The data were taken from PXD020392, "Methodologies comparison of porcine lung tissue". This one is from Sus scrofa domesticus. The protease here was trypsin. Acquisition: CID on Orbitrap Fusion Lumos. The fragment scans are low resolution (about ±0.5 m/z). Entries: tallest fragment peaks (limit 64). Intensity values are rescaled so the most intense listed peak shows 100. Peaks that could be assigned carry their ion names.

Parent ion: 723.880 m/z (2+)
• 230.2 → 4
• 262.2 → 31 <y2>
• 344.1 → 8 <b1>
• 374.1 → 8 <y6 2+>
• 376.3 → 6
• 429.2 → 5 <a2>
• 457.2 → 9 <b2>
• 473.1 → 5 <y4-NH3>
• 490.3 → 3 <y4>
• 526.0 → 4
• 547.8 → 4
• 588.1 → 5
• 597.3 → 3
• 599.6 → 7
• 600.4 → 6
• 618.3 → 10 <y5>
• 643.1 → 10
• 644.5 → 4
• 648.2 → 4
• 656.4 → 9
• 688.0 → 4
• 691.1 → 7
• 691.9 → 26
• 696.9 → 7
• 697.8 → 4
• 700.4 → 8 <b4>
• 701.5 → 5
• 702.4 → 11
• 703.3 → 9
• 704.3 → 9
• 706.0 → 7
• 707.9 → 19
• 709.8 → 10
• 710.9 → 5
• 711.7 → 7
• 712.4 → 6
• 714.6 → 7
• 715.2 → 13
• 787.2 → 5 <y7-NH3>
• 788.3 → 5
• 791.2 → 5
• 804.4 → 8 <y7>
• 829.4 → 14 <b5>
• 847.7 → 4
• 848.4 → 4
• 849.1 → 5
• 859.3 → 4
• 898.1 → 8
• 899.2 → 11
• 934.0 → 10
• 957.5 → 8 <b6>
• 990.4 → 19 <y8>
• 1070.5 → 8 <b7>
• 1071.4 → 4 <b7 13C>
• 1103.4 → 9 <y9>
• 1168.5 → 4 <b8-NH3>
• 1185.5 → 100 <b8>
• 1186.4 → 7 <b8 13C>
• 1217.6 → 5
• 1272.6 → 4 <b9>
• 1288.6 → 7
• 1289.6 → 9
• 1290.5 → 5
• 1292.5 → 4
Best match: (tmt)-NIWGEQIDSR - 0.99
Mods: a TMT 6/10/11-plex tag on the N-terminus
Cleavages seen: 9 of 9
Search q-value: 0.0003
Neutral mass: 1445.745 Da
Order not fixed by the main ion series: none